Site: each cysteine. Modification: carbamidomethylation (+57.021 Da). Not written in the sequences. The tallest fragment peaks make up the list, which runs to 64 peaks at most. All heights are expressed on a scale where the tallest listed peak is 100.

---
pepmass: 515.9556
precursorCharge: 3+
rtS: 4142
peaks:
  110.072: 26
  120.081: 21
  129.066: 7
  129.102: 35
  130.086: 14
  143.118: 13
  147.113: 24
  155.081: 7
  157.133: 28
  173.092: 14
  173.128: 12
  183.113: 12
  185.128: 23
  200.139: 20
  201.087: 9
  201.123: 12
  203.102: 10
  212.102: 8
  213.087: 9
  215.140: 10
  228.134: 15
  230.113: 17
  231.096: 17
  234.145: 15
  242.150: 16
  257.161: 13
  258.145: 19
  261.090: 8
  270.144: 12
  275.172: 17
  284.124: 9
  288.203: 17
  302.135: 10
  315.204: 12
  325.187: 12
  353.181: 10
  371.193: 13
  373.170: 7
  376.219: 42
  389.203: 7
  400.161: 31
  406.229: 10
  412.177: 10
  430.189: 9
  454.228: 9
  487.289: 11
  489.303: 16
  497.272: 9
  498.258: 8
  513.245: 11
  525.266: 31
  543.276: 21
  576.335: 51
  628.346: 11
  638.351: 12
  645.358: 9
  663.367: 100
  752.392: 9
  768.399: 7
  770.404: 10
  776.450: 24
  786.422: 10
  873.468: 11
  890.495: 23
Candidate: IATEAGINLSSLTQK
Confidence in the match: confident
PTMs: none
Calculated monoisotopic mass: 1544.8410 Da
Precursor error: +2.6 ppm
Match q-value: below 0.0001
Protein match: Levansucrase (ftf, P11701)
Protein positions: 160-174
Neutral mass: 1544.845 Da
Order taken from the database: I1-A2, T3-G6
Assignments:
663.367 → y6
576.335 → y5
376.219 → y3
129.102 → y1-H2O
525.266 → b6-H2O
157.133 → a2
776.450 → y7
147.113 → y1
185.128 → b2
890.495 → y8
543.276 → b6
200.139 → int. IN-CO
258.145 → y2-NH3
230.113 → int. TQ
231.096 → int. TE
275.172 → y2
489.303 → y4
242.150 → int. AGI
228.134 → int. IN
173.092 → int. AT
130.086 → y1-NH3
257.161 → y2-H2O
371.193 → int. EAGI
173.128 → int. LS-CO
183.113 → int. LS-H2O
201.123 → int. LS
638.351 → b7-H2O
873.468 → y8-NH3
203.102 → int. TE-CO
215.140 → int. LT
302.135 → int. ATE
770.404 → b8
645.358 → y6-H2O
284.124 → int. ATE-H2O
752.392 → b8-H2O
201.087 → int. EA
213.087 → int. TE-H2O
212.102 → int. TQ-H2O
389.203 → int. SSLT
373.170 → int. ATEA
129.066 → int. AG
155.081 → int. AT-H2O

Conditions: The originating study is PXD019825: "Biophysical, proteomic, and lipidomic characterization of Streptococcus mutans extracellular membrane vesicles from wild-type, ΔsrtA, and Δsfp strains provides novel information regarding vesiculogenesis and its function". Sample source (organism): Streptococcus mutans serotype C. Sample conditions: material: cytoplasmic membrane; medium: Terleckyj defined medium; genotype: srtA deletion. Digestion: trypsin. The instrument used was Q Exactive HF.